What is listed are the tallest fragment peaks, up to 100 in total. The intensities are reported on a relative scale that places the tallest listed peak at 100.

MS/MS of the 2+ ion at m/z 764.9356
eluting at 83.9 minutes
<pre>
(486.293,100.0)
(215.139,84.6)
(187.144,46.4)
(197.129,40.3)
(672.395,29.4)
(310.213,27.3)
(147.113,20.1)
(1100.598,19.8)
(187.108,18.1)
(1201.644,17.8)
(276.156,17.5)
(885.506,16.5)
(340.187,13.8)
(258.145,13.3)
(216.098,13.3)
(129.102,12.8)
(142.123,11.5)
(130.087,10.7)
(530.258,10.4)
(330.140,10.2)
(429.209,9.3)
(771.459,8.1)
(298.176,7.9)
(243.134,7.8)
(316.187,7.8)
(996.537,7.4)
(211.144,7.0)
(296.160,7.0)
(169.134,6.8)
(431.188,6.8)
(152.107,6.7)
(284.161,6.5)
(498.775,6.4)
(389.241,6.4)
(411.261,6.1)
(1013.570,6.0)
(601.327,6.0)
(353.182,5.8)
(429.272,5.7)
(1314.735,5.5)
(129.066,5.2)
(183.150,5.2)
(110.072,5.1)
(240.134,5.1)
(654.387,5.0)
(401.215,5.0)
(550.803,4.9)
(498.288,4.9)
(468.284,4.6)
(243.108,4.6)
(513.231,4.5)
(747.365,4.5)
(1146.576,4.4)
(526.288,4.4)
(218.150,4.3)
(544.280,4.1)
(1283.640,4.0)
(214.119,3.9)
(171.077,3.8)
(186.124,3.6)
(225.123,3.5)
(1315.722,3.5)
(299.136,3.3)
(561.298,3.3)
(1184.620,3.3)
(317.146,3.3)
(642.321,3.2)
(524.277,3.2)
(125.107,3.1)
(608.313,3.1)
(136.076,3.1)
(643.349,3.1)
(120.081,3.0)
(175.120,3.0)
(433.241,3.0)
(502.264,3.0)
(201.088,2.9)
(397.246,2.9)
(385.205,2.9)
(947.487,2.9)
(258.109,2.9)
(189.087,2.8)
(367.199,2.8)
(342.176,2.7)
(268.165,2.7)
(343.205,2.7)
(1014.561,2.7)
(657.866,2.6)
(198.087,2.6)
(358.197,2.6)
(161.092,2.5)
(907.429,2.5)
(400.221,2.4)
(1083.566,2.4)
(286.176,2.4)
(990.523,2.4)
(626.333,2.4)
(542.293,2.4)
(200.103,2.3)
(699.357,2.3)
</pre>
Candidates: {"LTLTSQNVK(cm)PLEK": "75%", "another sequence or form": "25%"}
Peaks accounted for: {"486.293": "y4", "215.139": "b2", "187.144": "a2", "197.129": "b2-H2O", "672.395": "y5", "310.213": "b3-H2O", "147.113": "y1", "1100.598": "y9", "1201.644": "y10", "276.156": "y2", "885.506": "y7", "340.187": "int. PLE", "258.145": "y2-H2O", "216.098": "int. SQ", "129.102": "y1-H2O", "130.087": "y1-NH3", "330.140": "int. SQN", "429.209": "int. SQNV", "771.459": "y6", "298.176": "int. TLT-H2O", "243.134": "int. LE", "316.187": "int. TLT", "996.537": "y8-NH3", "211.144": "int. PL", "431.188": "int. TSQN", "284.161": "int. K(cm)P", "498.775": "y8-NH3^2+", "389.241": "y3", "411.261": "b4-H2O", "1013.570": "y8", "601.327": "y10^2+", "429.272": "b4", "1314.735": "y11", "183.150": "int. PL-CO", "654.387": "y5-H2O", "550.803": "y9^2+", "498.288": "b5-H2O", "468.284": "y4-H2O", "243.108": "int. QN", "526.288": "int. K(cm)PLE", "214.119": "int. NV", "171.077": "int. TS-H2O", "186.124": "int. NV-CO", "225.123": "int. LE-H2O", "299.136": "int. TSQ-H2O", "1184.620": "y10-NH3", "317.146": "int. TSQ", "397.246": "int. K(cm)PL", "189.087": "int. TS", "342.176": "int. QNV", "657.866": "y11^2+", "198.087": "int. SQ-H2O", "161.092": "int. TS-CO", "400.221": "int. NVK(cm)", "1083.566": "y9-NH3", "286.176": "int. VK(cm)", "542.293": "y9-NH3^2+"}

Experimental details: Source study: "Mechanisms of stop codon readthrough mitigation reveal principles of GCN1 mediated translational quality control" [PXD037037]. The study's record names Caenorhabditis elegans and Homo sapiens. Digested with trypsin. The peptide ions were fragmented by HCD; the mass spectrometer was Q Exactive HF.